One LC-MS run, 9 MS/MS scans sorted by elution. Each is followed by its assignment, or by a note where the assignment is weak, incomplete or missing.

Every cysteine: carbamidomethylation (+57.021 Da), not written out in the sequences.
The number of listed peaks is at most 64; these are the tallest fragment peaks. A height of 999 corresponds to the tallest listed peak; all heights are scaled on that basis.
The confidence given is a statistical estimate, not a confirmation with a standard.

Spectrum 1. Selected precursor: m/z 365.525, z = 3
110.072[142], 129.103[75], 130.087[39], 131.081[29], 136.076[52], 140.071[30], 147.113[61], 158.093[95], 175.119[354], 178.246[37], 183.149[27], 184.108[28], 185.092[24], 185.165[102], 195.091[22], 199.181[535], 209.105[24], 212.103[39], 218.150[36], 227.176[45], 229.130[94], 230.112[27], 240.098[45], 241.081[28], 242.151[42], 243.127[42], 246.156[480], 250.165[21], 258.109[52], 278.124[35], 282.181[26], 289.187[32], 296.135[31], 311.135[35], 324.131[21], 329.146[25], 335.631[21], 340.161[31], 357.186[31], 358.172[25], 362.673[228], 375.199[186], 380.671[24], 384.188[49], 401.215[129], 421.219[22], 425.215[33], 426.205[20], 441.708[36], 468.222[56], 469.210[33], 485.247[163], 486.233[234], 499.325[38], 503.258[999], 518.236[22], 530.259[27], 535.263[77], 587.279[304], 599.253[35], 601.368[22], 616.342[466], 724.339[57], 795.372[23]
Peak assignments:
mz,ion
110.072,imm(H)
158.093,y(1)-NH3
175.119,y(1)
185.165,a(2)
278.124,int(SAH-H2O)
282.181,b(3)-H2O
296.135,int(SAH)
324.131,int(HGE)
362.673,y(6)++
384.188,y(3)-NH3
401.215,y(3)
441.708,y(8)++
530.259,y(4)
587.279,y(5)
724.339,y(6)
795.372,y(7)
Peptide call: VISAHGEPER
Confidence: 0.99
Competing matches: none
Modified residues: none | Explained intensity: 27% | Neutral mass: 1093.553 Da | Order taken from the database: V1-I2, P8-E9

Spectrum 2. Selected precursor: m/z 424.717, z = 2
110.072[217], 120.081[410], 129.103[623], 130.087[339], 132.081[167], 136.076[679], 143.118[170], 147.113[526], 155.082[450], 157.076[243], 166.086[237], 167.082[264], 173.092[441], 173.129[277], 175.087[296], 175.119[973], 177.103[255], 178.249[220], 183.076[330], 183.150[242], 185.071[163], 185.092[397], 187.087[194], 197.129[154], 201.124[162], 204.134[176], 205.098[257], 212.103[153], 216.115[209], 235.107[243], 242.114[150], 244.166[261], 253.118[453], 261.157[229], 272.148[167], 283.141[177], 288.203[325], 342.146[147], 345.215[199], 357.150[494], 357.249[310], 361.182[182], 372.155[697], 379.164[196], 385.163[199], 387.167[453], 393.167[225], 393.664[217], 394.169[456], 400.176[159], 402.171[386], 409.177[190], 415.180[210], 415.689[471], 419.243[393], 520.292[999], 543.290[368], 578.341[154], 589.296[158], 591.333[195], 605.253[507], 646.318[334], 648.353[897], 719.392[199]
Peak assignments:
mz,ion
173.092,a(2)
175.119,y(1)
183.076,b(2)-H2O
288.203,y(2)
419.243,y(3)
520.292,y(4)
591.333,y(5)
648.353,y(6)
719.392,y(7)
Peptide call: EAGATMLR
Confidence: 0.99
Competing matches: none
Modified residues: none | Explained intensity: 23% | Source protein: 3-deoxy-D-arabinoheptulosonate-7-phosphate synthase (Moth_1335, Q2RIU1) | Taxon: Moorella thermoacetica | Neutral mass: 847.419 Da | Order taken from the database: none

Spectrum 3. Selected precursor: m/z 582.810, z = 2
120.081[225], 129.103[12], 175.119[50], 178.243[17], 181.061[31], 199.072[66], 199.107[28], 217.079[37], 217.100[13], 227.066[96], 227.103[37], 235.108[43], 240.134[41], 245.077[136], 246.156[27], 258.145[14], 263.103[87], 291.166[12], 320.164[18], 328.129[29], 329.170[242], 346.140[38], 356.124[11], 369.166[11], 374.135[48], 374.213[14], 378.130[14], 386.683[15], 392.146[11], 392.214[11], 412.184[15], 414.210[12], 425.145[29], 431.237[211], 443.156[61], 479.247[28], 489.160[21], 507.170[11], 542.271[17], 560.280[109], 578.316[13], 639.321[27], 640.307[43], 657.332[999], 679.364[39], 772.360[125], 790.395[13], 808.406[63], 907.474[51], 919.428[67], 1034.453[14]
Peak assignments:
mz,ion
129.103,y(1)-H2O
240.134,b(3)-H2O
258.145,b(3)
291.166,y(3)
392.214,y(4)
479.247,y(5)
578.316,y(6)
679.364,y(7)
790.395,y(8)-H2O
808.406,y(8)
907.474,y(9)
Peptide call: GSIVETVSTSGK
Confidence: 0.90
Competing matches: none
Modified residues: none | Explained intensity: 9% | Neutral mass: 1163.605 Da | Order taken from the database: G1-I3, S10-K12
Another precursor seems to contribute: EDFDPEGQAR (2+), giving y(1) 175.119, b(2) 245.077, y(2) 246.156, y(3) 374.213, b(3) 392.146, y(4) 431.237, b(4) 507.170, y(5) 560.280, y(6) 657.332, y(7) 772.360, y(8) 919.428, y(9) 1034.453

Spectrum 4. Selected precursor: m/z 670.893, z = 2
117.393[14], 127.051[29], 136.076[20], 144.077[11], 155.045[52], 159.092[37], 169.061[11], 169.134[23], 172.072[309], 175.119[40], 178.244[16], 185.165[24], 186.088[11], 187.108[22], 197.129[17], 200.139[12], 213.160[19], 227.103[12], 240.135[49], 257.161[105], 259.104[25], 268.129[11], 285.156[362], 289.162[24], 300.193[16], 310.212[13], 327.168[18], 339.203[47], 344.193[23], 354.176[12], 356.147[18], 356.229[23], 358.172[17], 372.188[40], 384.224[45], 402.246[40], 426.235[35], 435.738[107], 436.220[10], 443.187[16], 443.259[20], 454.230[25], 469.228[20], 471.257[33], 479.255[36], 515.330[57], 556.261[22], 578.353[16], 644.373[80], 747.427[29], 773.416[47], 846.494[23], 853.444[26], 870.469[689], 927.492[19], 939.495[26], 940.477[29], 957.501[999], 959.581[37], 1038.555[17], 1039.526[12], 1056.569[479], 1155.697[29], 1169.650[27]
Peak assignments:
mz,ion
169.061,b(2)-NH3
186.088,b(2)
578.353,y(11)++
747.427,y(7)
846.494,y(8)
959.581,y(9)
1155.697,y(11)
Peptide call: GQPVLVGTISIEK
Confidence: 0.75
Competing matches: GQVPLVGTISIEK [0.15]
Neutral mass: 1339.771 Da
Another precursor seems to contribute: GNIVSPEEIINR (2+), giving b(2) 172.072, y(1) 175.119, b(3) 285.156, y(2) 289.162, b(4) 384.224, y(3) 402.246, b(5) 471.257, y(4) 515.330, y(5) 644.373, y(6) 773.416, y(7) 870.469, y(8) 957.501, y(9) 1056.569, y(10) 1169.650

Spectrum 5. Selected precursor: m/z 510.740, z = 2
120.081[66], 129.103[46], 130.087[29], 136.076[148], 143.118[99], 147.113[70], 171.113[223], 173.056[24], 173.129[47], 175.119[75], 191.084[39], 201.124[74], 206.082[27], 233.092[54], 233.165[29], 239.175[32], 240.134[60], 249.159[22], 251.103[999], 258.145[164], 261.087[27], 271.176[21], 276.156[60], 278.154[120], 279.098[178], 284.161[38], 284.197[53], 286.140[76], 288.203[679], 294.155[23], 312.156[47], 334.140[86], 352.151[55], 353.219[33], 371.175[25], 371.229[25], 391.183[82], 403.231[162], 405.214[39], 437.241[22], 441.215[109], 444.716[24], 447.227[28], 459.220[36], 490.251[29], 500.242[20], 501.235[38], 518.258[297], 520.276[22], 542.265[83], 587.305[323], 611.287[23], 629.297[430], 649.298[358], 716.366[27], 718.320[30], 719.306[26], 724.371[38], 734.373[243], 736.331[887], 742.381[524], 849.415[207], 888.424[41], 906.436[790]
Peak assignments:
mz,ion
129.103,y(1)-H2O
130.087,y(1)-NH3
136.076,imm(Y)
147.113,y(1)
251.103,a(2)
261.087,b(2)-H2O
278.154,y(2)
279.098,b(2)
334.140,int(STY-H2O)
352.151,int(STY)
441.215,y(3)
444.716,y(7)-NH3++
542.265,y(4)
611.287,y(5)-H2O
629.297,y(5)
724.371,y(6)-H2O
742.381,y(6)
888.424,y(7)-NH3
Peptide call: DYLSTYMK
Confidence: 0.99
Competing matches: none
Modified residues: none | Explained intensity: 34% | Neutral mass: 1019.465 Da | Order taken from the database: D1-Y2
Another precursor seems to contribute: IGLSMDDLR (2+), giving b(2) 171.113, y(1) 175.119, b(3) 284.197, y(2) 288.203, b(4) 371.229, y(3) 403.231, y(4) 518.258, y(5) 649.298, y(6) 736.331, y(7) 849.415, y(8) 906.436

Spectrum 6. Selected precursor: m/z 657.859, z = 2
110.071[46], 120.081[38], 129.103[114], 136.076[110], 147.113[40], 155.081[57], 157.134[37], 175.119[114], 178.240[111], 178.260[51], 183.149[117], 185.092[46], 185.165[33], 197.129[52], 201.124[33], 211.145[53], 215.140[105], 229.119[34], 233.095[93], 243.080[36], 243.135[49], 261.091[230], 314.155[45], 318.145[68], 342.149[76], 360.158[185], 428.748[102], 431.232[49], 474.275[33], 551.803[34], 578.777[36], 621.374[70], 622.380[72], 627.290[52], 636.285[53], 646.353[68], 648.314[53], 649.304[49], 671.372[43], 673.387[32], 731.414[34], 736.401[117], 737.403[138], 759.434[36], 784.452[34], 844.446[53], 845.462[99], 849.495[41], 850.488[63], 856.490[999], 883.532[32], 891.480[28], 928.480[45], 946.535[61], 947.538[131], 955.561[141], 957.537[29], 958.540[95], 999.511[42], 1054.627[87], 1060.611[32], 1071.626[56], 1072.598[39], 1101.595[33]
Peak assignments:
mz,ion
175.119,y(1)
183.149,int(PL-CO)
197.129,int(VP)
211.145,int(PL)
215.140,int(LT)
233.095,a(2)
243.080,b(2)-H2O
261.091,b(2)
342.149,b(3)-H2O
360.158,b(3)
428.748,y(8)++
646.353,y(6)
759.434,y(7)
856.490,y(8)
955.561,y(9)
1054.627,y(10)
Peptide call: EMVVPLTEALGR
Confidence: 0.99
Competing matches: none
Modified residues: none | Explained intensity: 48% | Neutral mass: 1313.703 Da | Order taken from the database: E1-M2, T7-G11

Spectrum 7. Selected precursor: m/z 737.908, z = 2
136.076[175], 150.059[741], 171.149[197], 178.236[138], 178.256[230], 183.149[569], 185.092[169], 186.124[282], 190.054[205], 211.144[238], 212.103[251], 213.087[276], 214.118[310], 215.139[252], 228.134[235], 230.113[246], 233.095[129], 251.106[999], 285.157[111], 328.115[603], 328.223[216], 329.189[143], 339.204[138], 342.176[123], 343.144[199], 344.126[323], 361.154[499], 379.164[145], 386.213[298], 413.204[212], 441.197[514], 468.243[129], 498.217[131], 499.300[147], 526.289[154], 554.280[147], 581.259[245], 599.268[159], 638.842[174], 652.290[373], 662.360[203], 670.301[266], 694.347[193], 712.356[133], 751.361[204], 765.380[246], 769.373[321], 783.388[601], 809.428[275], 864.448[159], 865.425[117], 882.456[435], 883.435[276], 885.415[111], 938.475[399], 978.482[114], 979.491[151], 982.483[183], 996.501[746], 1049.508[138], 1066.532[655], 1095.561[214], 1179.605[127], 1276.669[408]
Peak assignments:
mz,ion
136.076,imm(Y)
171.149,a(2)
329.189,y(3)
386.213,y(4)
499.300,y(5)
638.842,y(11)++
662.360,y(6)
809.428,y(7)
938.475,y(8)
1049.508,y(9)-NH3
1066.532,y(9)
1179.605,y(10)
1276.669,y(11)
Peptide call: VVPIQEFYLGPGR
Confidence: 0.99
Competing matches: none
Modified residues: none | Explained intensity: 19% | Neutral mass: 1473.801 Da | Order taken from the database: P11-R13

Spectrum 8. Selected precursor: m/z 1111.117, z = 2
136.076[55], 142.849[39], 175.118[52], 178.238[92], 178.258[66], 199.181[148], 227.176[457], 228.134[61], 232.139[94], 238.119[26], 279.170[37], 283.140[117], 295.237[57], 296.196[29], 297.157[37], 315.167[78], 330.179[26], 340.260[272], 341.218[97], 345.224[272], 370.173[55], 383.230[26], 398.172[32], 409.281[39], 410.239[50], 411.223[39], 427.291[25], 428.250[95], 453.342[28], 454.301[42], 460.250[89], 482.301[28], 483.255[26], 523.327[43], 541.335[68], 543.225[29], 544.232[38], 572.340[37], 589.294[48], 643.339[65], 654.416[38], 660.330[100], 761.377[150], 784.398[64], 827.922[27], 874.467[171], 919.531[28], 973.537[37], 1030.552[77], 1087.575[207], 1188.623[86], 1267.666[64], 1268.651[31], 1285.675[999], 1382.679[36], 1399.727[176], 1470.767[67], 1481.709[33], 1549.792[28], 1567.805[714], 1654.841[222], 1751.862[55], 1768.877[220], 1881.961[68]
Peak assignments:
mz,ion
175.118,y(1)
199.181,a(2)
227.176,b(2)
228.134,int(IN)
232.139,y(2)
283.140,int(PAN)
297.157,int(INS-H2O)
315.167,int(INS)
340.260,b(3)
341.218,int(IIN)
345.224,y(3)
370.173,int(NSPA)
428.250,int(IINS)
453.342,b(4)
454.301,int(LIIN)
460.250,y(4)
589.294,y(5)
643.339,y(13)++
654.416,b(6)
660.330,y(6)
761.377,y(7)
784.398,y(16)++
827.922,y(17)++
874.467,y(8)
919.531,b(9)-NH3
973.537,y(9)
1030.552,y(10)
1087.575,y(11)
1188.623,y(12)
1267.666,y(13)-H2O
1268.651,y(13)-NH3
1285.675,y(13)
1382.679,y(14)-NH3
1399.727,y(14)
1470.767,y(15)
1549.792,y(16)-H2O
1567.805,y(16)
1654.841,y(17)
1751.862,y(18)-NH3
1768.877,y(18)
1881.961,y(19)
Peptide call: LLIINSPANPTGGVLTAEDIGR
Confidence: 0.50
Competing matches: LLILNSPANPTGGVLTAEDIGR [0.50]
Neutral mass: 2220.219 Da

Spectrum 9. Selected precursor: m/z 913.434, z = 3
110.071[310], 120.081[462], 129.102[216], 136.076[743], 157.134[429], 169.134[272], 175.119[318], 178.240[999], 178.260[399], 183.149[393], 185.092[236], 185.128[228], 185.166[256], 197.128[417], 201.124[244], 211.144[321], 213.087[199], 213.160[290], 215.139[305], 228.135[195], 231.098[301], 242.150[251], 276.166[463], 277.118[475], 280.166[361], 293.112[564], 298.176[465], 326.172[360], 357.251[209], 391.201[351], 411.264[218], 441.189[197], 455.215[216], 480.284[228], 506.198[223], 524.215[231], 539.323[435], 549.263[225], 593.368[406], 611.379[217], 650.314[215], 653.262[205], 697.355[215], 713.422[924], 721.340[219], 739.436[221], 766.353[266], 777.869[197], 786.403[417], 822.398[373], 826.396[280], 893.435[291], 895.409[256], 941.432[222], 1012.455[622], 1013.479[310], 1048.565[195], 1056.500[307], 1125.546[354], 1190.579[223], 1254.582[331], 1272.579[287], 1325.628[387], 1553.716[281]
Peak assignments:
mz,ion
120.081,imm(F)
129.102,a(2)
136.076,imm(Y)
175.119,y(1)
228.135,b(3)
276.166,y(2)
280.166,int(PVT-H2O)
298.176,int(PVT)
391.201,y(3)
549.263,y(5)
650.314,y(6)
721.340,y(7)
822.398,y(8)
893.435,y(9)
1056.500,y(10)
1190.579,y(22)++
1254.582,y(12)-H2O
1272.579,y(12)
Peptide call: VGAMFTTFFNPGPVTDYATATASDTR
Confidence: 0.90
Competing matches: none
Modified residues: none | Explained intensity: 28% | Neutral mass: 2737.280 Da | Order taken from the database: V1-A3, F5-V14, T15-D16, A22-S23

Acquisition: Derived from Moorella thermoacetica ATCC 39073. Proteins extracted with 1% SDS and 8 M urea, sonicated, trypsin digested, C18 spin column cleanup; EASY-nano-LC 1200 coupled to Orbitrap Fusion Lumos, DDA, label-free. Sample details: strain: ATCC 39073. The sample was digested using trypsin. Mass spectrometer: Orbitrap Fusion Lumos. Fragmentation method: HCD.